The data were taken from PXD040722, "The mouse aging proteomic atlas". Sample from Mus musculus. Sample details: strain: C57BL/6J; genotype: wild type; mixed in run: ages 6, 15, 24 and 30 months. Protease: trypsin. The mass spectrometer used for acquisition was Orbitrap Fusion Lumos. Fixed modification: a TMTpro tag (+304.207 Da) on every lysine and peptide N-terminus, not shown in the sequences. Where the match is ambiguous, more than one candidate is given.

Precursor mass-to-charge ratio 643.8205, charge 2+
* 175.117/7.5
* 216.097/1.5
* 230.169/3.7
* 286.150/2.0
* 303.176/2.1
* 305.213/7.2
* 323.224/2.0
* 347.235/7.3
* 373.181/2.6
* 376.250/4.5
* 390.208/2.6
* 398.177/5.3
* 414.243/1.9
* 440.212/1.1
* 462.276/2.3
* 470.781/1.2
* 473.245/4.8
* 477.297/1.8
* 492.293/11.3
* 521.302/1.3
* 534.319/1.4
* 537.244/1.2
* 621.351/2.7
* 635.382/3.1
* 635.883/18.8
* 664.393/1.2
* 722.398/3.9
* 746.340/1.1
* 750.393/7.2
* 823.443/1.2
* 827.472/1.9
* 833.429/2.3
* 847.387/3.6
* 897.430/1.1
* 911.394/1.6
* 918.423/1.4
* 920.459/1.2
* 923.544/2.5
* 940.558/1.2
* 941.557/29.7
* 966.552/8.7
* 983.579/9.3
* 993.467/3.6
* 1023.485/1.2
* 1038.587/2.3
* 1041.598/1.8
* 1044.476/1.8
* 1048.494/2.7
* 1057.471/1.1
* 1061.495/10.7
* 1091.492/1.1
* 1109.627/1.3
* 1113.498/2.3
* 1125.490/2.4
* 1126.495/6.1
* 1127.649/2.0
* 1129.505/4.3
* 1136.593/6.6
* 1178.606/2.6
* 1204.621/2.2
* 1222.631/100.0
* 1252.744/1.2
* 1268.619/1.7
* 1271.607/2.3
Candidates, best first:
* ATGSEM[Oxidation]SQR - highly likely, 90%
Molecular formula: C44[13C]7H88N14[15N]2O20S | Error: +0.6 ppm | Bonds covered: 8 of 8 | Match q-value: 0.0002 | Protein's organism: Mus musculus | Observed mass: 1285.626 Da | Order not shown by the fragments: none
Identified fragments: y1 = 175.117; y2 = 303.176; y3 = 390.208; y4 = 537.244; y8 = 911.394; b1 = 376.250; b2 = 477.297; b3 = 534.319; b4 = 621.351; b5 = 750.393; b6 = 897.430; y2-NH3 = 286.150; y3-NH3 = 373.181; y4-CH4SO = 473.245; y7-CH4SO = 746.340; y8-CH4SO = 847.387; b6-CH4SO = 833.429; b7-CH4SO = 920.459; a5 = 722.398; tag ion = 305.213